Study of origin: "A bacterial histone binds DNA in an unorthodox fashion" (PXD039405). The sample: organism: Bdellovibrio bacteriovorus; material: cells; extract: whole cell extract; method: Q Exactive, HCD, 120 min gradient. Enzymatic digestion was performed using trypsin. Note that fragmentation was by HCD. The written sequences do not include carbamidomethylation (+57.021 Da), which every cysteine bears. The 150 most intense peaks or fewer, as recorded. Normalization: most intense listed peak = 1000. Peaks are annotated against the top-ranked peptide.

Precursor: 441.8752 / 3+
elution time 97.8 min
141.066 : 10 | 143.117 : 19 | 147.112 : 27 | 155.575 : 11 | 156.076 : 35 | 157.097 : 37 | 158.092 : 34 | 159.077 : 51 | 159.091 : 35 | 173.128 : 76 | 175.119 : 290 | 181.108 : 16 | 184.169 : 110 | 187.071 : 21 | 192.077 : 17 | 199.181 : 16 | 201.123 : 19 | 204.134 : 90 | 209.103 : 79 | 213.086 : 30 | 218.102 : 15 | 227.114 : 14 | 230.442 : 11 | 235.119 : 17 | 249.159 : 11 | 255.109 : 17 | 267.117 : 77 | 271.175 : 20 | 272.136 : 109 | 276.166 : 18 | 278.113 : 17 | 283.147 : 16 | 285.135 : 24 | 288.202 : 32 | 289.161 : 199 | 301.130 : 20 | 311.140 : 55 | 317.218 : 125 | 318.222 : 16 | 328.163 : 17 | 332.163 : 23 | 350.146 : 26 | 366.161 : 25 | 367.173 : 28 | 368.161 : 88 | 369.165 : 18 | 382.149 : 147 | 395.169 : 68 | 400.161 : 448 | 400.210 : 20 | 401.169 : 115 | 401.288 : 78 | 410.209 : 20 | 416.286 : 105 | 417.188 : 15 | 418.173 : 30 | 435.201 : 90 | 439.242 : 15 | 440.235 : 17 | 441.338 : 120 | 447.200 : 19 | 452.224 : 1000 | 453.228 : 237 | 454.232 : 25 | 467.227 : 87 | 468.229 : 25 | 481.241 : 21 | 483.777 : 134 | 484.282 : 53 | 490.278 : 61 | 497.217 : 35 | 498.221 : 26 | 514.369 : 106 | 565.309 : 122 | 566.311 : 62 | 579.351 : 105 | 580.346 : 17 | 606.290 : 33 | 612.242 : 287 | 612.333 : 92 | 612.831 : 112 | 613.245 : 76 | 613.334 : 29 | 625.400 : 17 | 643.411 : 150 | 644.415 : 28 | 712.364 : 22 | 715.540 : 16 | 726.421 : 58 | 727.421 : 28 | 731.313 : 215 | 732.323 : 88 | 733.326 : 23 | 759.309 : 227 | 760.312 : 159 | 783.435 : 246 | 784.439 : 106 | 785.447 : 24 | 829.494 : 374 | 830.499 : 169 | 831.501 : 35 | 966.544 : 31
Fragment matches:
175.119 → y1
289.161 → y2
452.224 → y3
565.309 → y4
400.161 → b3
497.217 → b4
612.242 → b5
759.309 → b6
158.092 → y1-NH3
272.136 → y2-NH3
435.201 → y3-NH3
218.102 → y3-NH3^2
382.149 → b3-H2O
731.313 → a6
213.086 → internal PD
235.119 → internal HP
278.113 → internal YN
285.135 → internal FH
350.146 → internal HPD
453.228 → y3 13C
454.232 → y3 13C2
566.311 → y4 13C
613.245 → b5 13C
732.323 → a6 13C
733.326 → a6 13C2
760.312 → b6 13C
Proposed peptide: DFHPDFIYNR (prob. 99%)
Mods: none | Chemical formula: C62H82N16O17 | Explained intensity: 49% | Bond coverage: 7 of 9 | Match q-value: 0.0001 | Protein: Glutathionylspermidine synthase pre-ATP-grasp-like domain-containing protein (B9G79_01865, A0A1Z3N4T3) | Location: 196-205 | Species: Bdellovibrio bacteriovorus | Residues the ladder does not order: D1-H3
Probably mixed in: VGFYVLGK (2+), giving y1 147.112, b2 157.097, y2 204.134, y3 317.218, y4 416.286, b4 467.227, y5 579.351, y6 726.421, y7 783.435